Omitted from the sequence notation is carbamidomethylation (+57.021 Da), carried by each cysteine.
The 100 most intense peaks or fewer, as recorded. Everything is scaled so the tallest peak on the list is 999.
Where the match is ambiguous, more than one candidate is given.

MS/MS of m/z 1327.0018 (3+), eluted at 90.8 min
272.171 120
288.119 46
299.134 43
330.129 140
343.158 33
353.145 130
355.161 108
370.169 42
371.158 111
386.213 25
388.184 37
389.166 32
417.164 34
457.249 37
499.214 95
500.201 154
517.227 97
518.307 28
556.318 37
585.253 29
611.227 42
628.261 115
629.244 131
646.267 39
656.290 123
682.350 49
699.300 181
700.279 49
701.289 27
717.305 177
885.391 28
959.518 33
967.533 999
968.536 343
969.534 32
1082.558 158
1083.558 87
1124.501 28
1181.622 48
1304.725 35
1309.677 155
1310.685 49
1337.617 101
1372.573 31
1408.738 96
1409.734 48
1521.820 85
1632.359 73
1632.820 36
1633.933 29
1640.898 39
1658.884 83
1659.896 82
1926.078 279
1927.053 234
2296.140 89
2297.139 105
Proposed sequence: QTSAEEAPAADTEAPELENVPGIHLVQVDPNSIVANPR
Conf.: probable
Modifications: none | Chemical formula: C170H272N48O62 | Theoretical neutral mass: 3977.9607 Da | Explained intensity: 80% | Backbone bonds with an ion: 18 of 37 | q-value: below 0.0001 | Measured neutral mass: 3977.984 Da | Residues whose order the peaks leave open: Q1-A4, P8-A9, A10-A14, P15-V20, P21-I23, P30-I33, P37-R38
Explained peaks:
y2 272.17
int SAE 288.12
b3-H2O 299.13
int AEE 330.13
int ENV 343.16
int PAAD 355.16
b4-H2O 370.17
b4-NH3 371.16
y3 386.21
b4 388.18
int TSAE 389.17
y4 457.25
b5-H2O 499.21
b5-NH3 500.20
b5 517.23
int PGIHL 518.31
y5 556.32
int PAADTE 585.25
b6-H2O 628.26
b6-NH3 629.24
b6 646.27
b7-H2O 699.30
b7-NH3 700.28
b7-NH3 iso1 701.29
b7 717.31
b9 885.39
y9 967.53
y9 iso1 968.54
y9 iso2 969.53
y10 1082.56
y10 iso1 1083.56
y11 1181.62
y12 1309.68
y12 iso1 1310.69
b14 1372.57
y13 1408.74
y13 iso1 1409.73
y14 1521.82
y15-H2O 1640.90
y15 1658.88
y15 iso1 1659.90
y18 1926.08

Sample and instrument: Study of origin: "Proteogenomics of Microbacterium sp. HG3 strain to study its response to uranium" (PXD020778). Derived from Microbacterium sp. Proteins were separated by SDS-PAGE, gel bands were excised and digested with trypsin, and peptides were analysed by nanoLC-MS/MS with a 180-min gradient on a Q Exactive HF. Sample conditions: strain: HG3. The digesting enzyme was trypsin. Which instrument? Q Exactive HF.